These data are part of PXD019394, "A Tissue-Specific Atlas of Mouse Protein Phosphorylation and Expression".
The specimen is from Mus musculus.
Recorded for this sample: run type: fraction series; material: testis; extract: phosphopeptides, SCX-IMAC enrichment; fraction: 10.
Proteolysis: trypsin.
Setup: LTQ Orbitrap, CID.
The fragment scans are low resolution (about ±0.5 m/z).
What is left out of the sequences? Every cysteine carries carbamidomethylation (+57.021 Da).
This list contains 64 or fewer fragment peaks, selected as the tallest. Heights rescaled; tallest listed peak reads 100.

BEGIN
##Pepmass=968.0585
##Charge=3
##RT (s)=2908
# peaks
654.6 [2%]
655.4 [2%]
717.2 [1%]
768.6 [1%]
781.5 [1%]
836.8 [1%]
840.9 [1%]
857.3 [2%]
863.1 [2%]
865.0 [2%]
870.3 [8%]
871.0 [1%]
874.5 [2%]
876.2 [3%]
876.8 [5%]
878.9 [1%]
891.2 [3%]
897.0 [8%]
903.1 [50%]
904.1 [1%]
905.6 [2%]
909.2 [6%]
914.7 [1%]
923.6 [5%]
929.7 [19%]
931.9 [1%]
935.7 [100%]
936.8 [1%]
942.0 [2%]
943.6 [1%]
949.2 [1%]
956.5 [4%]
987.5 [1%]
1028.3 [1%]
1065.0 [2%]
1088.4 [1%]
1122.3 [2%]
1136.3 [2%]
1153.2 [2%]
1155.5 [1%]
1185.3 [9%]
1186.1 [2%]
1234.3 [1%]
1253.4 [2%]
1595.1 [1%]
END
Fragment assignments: b22+++ (876.8), y20-H3PO4++ (1185.3), y21-H3PO4++ (1253.4), p-H3PO4+++ (935.7)
Assignment: GQLHGS(+79.97)S(+79.97)DES(+79.97)EVENEAKDIFSQKK (45%) or GQLHGS(+79.97)S(+79.97)DESEVENEAKDIFS(+79.97)QKK (10%) or GQLHGS(+79.97)SDES(+79.97)EVENEAKDIFS(+79.97)QKK (10%) or GQLHGSS(+79.97)DES(+79.97)EVENEAKDIFS(+79.97)QKK (5%)